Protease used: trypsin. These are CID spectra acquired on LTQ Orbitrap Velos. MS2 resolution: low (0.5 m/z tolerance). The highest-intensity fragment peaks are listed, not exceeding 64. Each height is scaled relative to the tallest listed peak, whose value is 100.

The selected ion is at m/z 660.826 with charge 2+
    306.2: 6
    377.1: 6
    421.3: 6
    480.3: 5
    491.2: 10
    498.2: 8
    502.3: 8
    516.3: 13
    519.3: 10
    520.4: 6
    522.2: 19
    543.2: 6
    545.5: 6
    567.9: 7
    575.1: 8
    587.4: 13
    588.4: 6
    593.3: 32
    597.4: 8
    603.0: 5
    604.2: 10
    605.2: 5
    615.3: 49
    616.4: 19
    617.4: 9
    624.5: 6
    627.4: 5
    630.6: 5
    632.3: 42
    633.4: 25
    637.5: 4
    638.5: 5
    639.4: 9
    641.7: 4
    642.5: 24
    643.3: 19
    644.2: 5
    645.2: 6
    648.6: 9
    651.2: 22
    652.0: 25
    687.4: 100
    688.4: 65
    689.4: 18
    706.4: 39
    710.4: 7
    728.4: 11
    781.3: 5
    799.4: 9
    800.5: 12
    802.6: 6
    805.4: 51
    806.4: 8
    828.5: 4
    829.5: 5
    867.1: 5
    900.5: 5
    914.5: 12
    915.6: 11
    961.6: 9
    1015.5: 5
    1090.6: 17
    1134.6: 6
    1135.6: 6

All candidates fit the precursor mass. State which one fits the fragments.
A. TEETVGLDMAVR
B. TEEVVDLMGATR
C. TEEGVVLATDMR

Result: C, TEEGVVLATDMR.

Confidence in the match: 99%
Fragment ions: 306.2 is y(2), 421.3 is y(3), 498.2 is b(5)-H2O, 516.3 is b(5), 522.2 is y(4), 593.3 is y(5), 597.4 is b(6)-H2O, 615.3 is b(6), 616.4 is b(6) M+1, 652.0 is p-H2O++, 706.4 is y(6), 710.4 is b(7)-H2O, 728.4 is b(7), 781.3 is b(8)-H2O, 799.4 is b(8), 805.4 is y(7), 806.4 is y(7) M+1, 900.5 is b(9), 961.6 is y(9), 1015.5 is b(10), 1090.6 is y(10)